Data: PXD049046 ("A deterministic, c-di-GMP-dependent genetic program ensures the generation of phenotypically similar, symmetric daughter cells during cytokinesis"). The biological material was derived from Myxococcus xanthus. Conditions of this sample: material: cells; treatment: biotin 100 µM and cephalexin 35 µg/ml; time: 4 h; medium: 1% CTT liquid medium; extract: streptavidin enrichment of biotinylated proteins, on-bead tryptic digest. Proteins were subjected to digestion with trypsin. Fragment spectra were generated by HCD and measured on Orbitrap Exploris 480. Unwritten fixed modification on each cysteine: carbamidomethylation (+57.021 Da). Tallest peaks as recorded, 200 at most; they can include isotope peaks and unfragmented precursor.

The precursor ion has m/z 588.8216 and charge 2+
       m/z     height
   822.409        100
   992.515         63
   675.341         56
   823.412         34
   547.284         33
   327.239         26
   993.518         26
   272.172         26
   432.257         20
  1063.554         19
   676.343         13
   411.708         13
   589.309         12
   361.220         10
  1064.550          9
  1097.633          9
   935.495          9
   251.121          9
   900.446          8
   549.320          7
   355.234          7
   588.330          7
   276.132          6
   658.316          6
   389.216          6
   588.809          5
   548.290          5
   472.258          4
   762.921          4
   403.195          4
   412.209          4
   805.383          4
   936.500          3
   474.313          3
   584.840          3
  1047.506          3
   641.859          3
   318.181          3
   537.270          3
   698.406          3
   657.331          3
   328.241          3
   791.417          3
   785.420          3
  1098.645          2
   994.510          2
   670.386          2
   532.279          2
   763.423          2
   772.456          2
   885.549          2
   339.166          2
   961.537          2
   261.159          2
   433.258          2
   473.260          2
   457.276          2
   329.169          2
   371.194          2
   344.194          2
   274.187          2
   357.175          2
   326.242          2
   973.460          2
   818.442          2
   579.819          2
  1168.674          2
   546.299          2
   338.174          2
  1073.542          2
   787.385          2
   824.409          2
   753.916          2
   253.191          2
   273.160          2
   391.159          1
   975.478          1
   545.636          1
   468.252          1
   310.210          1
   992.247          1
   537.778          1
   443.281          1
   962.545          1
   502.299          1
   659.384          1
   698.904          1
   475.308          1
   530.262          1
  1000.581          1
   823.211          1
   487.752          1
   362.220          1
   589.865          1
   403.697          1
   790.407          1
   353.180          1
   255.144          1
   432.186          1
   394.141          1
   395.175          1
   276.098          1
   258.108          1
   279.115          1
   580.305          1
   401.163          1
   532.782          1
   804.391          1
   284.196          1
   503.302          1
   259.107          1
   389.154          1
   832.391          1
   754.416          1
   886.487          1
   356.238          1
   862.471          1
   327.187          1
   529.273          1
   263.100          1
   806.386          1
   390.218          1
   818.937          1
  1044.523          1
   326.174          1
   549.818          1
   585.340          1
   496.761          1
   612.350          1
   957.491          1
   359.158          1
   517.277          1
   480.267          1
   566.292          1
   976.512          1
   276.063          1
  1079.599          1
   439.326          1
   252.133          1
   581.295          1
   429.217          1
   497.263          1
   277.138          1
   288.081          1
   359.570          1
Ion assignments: 274.187 y2 | 361.220 y3 | 432.257 y4 | 547.284 y5 | 675.341 y6 | 338.174 y6++ | 822.409 y7 | 411.708 y7++ | 935.495 y8 | 468.252 y8++ | 992.515 y9 | 496.761 y9++ | 1063.554 y10 | 532.279 y10++ | 355.234 b4 | 502.299 b5 | 344.194 y3-NH3 | 529.273 y5-H2O | 530.262 y5-NH3 | 657.331 y6-H2O | 658.316 y6-NH3 | 329.169 y6-H2O++ | 804.391 y7-H2O | 805.383 y7-NH3 | 403.195 y7-NH3++ | 487.752 y9-H2O++ | 612.350 b6-H2O | 327.239 a4 | 579.819 parent-H2O++ | 580.305 parent-NH3++ | 261.159 int. LF | 276.132 int. FQ | 318.181 int. GLF | 389.216 int. LFQ | 391.159 int. FQD | 277.138 int. FQ 13C | 328.241 a4 13C | 356.238 b4 13C | 362.220 y3 13C | 390.218 int. LFQ 13C | 403.697 y7-NH3++ 13C | 412.209 y7++ 13C | 433.258 y4 13C | 497.263 y9++ 13C | 532.782 y10++ 13C | 548.290 y5 13C | 676.343 y6 13C | 806.386 y7-NH3 13C | 823.412 y7 13C | 824.409 y7 13C2 | 936.500 y8 13C | 993.518 y9 13C | 1064.550 y10 13C
Possible identities:
#1 LAGLFQDASVR, probability 99%
PTMs: none
Elemental formula: C52H85N15O16
Precursor mass error: -1.0 ppm
Backbone bonds with an ion: 9 of 10
Protein: 3-deoxy-manno-octulosonate cytidylyltransferase (kdsB, Q1DDB3)
Position in protein: 114-124
Protein's organism: Myxococcus xanthus
Neutral mass: 1175.629 Da
Order taken from the database: V10-R11
Further peaks fit a co-eluting peptide: LQELNAPDIIIRNEK/3 at m/z 589.33, with 371.194 b3 | 546.299 y4 | 659.384 y5 | 885.549 y7 | 1000.581 y8 | 1097.633 y9 | 1168.674 y10